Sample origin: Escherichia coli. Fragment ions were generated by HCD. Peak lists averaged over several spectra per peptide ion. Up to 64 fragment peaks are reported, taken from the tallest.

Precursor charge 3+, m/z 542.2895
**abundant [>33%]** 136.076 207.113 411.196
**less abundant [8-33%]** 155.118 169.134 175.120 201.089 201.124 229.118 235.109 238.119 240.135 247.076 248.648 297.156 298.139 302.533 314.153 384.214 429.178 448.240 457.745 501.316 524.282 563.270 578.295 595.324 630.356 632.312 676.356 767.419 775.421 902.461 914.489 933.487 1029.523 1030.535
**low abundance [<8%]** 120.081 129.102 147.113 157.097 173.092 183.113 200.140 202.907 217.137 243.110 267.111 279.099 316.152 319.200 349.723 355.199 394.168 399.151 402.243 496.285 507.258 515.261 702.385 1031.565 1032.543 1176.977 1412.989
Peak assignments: 129.102 y1-H2O; 147.113 y1; 200.140 y2-H2O; 201.124 y2-NH3; 297.156 b3; 319.200 y3; 355.199 int(PSAV); 394.168 b4-NH3; 411.196 b4; 448.240 y4; 496.285 a5; 507.258 b5-NH3; 524.282 b5; 563.270 y5; 578.295 b6-NH3; 595.324 b6; 676.356 y6; 775.421 y7; 933.487 y9; 1030.535 y10
Putative peptide: PAQNIAPSAVIDETAK
Assignment confidence: 99%
Modified residues: none; Molecular formula: C70H117N19O25; Intensity explained: 31%; Cleavages seen: 11 of 15; Stretches of unproven order: P1-Q3, S8-A9, T14-A15